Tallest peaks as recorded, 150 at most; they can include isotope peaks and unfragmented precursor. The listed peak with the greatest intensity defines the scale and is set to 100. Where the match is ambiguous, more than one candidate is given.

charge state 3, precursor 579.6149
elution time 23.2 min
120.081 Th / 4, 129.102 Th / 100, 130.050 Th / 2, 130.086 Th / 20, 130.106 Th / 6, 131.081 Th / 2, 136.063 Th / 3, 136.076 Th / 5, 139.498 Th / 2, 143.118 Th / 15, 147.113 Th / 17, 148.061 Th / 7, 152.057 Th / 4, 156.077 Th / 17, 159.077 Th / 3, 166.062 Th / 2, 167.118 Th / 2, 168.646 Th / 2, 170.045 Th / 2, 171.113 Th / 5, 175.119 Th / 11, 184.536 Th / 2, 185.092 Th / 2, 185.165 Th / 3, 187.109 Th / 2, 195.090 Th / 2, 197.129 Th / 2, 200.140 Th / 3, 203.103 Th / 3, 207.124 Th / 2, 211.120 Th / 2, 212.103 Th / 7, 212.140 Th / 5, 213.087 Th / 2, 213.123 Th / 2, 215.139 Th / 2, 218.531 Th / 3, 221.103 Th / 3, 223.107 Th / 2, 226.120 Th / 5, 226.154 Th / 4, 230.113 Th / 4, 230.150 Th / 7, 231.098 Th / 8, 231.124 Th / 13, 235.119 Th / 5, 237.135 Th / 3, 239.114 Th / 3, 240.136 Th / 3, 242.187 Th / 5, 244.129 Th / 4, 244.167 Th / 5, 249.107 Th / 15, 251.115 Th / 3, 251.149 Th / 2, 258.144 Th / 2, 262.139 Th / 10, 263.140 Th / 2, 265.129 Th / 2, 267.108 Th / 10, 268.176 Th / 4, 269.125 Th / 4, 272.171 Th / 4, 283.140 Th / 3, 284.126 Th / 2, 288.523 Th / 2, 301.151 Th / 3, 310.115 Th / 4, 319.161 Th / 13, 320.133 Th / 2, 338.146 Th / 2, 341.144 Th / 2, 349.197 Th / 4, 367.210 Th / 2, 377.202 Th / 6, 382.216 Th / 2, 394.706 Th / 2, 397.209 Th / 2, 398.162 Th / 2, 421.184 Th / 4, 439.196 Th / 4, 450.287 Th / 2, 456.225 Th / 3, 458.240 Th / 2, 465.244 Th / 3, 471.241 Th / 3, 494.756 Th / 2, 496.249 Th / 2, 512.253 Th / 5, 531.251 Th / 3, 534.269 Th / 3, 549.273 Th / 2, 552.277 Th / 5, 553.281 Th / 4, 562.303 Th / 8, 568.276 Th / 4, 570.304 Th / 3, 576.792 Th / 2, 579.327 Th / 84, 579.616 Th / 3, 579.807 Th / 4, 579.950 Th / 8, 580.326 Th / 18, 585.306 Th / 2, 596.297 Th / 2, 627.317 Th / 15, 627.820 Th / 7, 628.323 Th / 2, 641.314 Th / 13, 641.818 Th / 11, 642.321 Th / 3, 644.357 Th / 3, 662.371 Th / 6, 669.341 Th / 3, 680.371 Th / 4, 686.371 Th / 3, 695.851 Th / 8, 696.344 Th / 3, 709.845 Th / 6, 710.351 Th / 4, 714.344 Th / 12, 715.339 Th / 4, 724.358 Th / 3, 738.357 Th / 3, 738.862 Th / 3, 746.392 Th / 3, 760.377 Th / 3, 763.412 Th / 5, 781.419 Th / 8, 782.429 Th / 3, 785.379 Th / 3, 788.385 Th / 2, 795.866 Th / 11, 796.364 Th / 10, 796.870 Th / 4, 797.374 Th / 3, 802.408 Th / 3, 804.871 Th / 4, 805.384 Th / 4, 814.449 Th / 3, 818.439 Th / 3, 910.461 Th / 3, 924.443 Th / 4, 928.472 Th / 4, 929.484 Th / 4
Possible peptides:
#1 GLEREEARPNEHGDK, probability 75%
#2 GIEREEARPNEHGDK, probability 25%
The sequence fits with Ile and with Leu.
Fragment matches, assuming the first: 129.10 y1-H2O; 130.09 y1-NH3; 130.11 y1-H2O isotope; 143.12 a2; 147.11 y1; 171.11 b2; 244.13 y2-H2O; 262.14 y2; 263.14 y2 isotope; 284.13 y5-H2O 2+; 301.15 y3-H2O; 310.12 int(HGD); 319.16 y3; 341.14 int(PNE); 439.20 y4-NH3; 456.23 y4; 471.24 b8 2+; 512.25 y9 2+; 568.28 b5-NH3; 576.79 b10 2+; 579.62 prec 3+; 585.31 b5; 641.31 b11 2+; 641.82 b11 2+ isotope; 642.32 b11 2+ 2nd isotope; 709.85 b12 2+; 710.35 b12 2+ isotope; 714.34 b6; 738.36 b13 2+; 738.86 b13 2+ isotope; 785.38 b7; 795.87 b14 2+; 796.36 b14 2+ isotope; 796.87 b14 2+ 2nd isotope; 797.37 b14 2+ 3rd isotope; 924.44 b8-NH3

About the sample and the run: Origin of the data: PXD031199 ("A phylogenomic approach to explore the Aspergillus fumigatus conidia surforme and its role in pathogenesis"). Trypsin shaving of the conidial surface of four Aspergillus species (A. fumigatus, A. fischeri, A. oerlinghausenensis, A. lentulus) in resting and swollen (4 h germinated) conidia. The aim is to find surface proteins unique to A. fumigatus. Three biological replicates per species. Conditions of this sample: material: conidial surface peptides (trypsin shaving); medium: potato dextrose agar. The peptides come from proteins digested with trypsin. Data acquired on Q Exactive HF.